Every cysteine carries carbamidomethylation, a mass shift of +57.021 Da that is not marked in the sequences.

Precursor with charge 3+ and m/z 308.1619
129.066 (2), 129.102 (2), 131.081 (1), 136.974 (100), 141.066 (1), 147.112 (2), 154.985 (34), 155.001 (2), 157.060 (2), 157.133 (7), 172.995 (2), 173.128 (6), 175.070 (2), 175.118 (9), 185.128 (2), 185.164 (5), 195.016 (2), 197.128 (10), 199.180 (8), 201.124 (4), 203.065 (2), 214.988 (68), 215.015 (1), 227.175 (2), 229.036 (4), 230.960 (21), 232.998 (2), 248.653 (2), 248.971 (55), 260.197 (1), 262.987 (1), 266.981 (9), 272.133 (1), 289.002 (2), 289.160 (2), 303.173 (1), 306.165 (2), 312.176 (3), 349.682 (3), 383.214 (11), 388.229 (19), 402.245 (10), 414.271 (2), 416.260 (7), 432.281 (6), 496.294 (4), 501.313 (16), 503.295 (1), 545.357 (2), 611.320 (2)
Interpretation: QQYSIQR
Match probability: 0.90
Formula: C39H63N13O13
Calculated mass: 921.4668 Da
Error: -3.2 ppm
Bonds covered: 4 of 6
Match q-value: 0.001
Observed mass: 921.464 Da
Explained peaks:
m/z 175.118: y1
m/z 303.173: y2
m/z 416.260: y3
m/z 503.295: y4

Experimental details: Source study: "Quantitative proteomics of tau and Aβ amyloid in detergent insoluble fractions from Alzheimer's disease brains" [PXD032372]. In terms of species, the sample is from Homo sapiens. Experimental condition: material: frontal cortex; clinical group: Alzheimer's disease. The protein sample was treated with trypsin for digestion. These are HCD spectra acquired on Orbitrap Eclipse.